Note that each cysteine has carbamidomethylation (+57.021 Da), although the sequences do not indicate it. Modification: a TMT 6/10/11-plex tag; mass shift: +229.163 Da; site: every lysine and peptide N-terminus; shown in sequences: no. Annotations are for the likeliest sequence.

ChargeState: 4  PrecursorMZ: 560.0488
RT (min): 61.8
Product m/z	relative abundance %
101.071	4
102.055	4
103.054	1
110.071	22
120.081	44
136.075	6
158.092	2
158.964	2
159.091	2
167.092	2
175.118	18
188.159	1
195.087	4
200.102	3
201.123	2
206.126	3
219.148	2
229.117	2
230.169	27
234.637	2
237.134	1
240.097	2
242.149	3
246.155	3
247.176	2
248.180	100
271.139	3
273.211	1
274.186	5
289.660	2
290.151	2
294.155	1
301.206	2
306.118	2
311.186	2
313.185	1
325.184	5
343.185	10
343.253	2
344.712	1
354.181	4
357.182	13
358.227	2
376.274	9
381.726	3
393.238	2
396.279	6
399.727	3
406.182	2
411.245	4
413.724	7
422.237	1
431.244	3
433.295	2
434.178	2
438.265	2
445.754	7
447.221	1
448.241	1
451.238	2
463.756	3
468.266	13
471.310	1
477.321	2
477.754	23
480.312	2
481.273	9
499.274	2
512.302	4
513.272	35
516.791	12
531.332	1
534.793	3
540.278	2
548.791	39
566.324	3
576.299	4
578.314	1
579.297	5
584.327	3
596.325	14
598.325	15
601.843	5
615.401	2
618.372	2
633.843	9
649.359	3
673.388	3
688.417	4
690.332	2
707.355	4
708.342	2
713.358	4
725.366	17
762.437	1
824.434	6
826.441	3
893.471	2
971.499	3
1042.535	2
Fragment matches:
- immonium F, 120.081
- b8^2+, 548.791
- b7^2+, 513.272
- intact tag, 230.169
- b6^2+, 477.754
- immonium H, 110.071
- y1, 175.118
- y6, 725.366
- b9^2+, 598.325
- y5, 596.325
- y4, 468.266
- b4^2+, 357.182
- b10^2+, 633.843
- b5^2+, 413.724
- y7, 824.434
- y5-NH3, 579.297
- y2, 274.186
- b4, 713.358
- int(GH), 195.087
- y6-H2O^2+, 354.181
- immonium E, 102.055
- immonium Q, 101.071
- y3, 411.245
- b3, 576.299
- b3-CH4SO, 512.302
- y6-H2O, 707.355
- int(LQ), 242.149
- y3^2+, 206.126
- b4-CH4SO, 649.359
- b5, 826.441
- int(AQ), 200.102
- int(QAA), 271.139
- y8, 971.499
- y6-NH3, 708.342
- y3-H2O, 393.238
- y1-NH3, 158.092
- y4^2+, 234.637
- int(GH-CO), 167.092
- b8-NH3^2+, 540.278
- y5-NH3^2+, 290.151
- y9, 1042.535
- y4-NH3, 451.238
- int(VE), 229.117
- int(VE-CO), 201.123
- int(LQA), 313.185
- int(HV), 237.134
- int(AFVE), 447.221
- int(GHV), 294.155
- b2, 448.241
ID: M[+15.9949]AQHLQAAVAFVEQGHVR [almost certain]
Calculated monoisotopic mass: 2236.1738 Da | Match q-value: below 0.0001 | Protein: U3 small nucleolar ribonucleoprotein protein IMP3 (Imp3, Q921Y2) | Residues: 120-137 | Species: Mus musculus | Precursor neutral mass: 2236.166 Da | Order not shown by the fragments: M1-A2

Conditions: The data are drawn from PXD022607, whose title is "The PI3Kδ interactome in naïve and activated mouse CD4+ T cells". Species: Mus musculus. The digest was prepared with trypsin. Measured on Q Exactive Plus (HCD).